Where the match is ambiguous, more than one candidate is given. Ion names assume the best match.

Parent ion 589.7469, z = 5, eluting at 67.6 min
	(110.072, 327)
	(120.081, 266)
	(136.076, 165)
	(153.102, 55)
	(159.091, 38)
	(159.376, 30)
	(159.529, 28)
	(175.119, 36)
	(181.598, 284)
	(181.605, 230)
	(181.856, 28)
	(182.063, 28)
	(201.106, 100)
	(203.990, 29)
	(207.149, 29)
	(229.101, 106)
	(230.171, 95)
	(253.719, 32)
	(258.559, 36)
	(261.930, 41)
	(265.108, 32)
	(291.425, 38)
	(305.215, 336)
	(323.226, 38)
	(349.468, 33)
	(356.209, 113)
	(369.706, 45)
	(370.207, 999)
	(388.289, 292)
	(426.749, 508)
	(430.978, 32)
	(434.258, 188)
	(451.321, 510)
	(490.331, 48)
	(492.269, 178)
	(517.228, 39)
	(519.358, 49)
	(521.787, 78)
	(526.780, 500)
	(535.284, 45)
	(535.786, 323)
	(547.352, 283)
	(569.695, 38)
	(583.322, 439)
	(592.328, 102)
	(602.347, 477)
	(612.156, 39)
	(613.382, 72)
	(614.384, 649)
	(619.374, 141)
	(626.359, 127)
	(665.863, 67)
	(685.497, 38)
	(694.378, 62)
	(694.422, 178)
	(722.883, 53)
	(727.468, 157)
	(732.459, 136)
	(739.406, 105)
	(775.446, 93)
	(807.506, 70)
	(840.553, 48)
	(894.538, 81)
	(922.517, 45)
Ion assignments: 370.207 is b4(2+), 614.384 is y2, 451.321 is y1, 426.749 is b5(2+), 526.780 is b7-H2O(2+), 602.347 is b3, 583.322 is b8-H2O(2+), 305.215 is cleaved tag, 110.072 is imm. H, 535.786 is b7(2+), 547.352 is int GGK(+304.21), 120.081 is imm. F, 434.258 is b1, 694.422 is int FGGK(+304.21), 492.269 is b6(2+), 136.076 is imm. Y, 727.468 is y3, 626.359 is b12(3+), 229.101 is int PM, 739.406 is b4, 592.328 is b8(2+), 201.106 is int PM-CO, 665.863 is b9(2+), 694.378 is b10(2+), 722.883 is b11(2+), 840.553 is y4, 490.331 is int GK(+304.21)
Proposed peptides: {"(+304.21)-EPAHLMSLFGGK(+304.21)PMIIYK(+304.21)": "high"}
Modified residues: a TMTpro tag on the N-terminus, a TMTpro tag on K12 and a TMTpro tag on K18 | Chemical formula: C119[13C]21H225N25[15N]6O32S2 | Cleavages seen: 15 of 17 | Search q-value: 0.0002 | From protein: Gelsolin (Gsn, P13020) | Location: 529-546 | Stretches of unproven order: P2-A3, P13-M14

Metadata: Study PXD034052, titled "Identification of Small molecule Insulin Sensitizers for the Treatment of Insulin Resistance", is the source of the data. The sample derives from Mus musculus. Proteolysis was carried out with trypsin. The measurements used Orbitrap Eclipse as the mass spectrometer and HCD for fragmentation.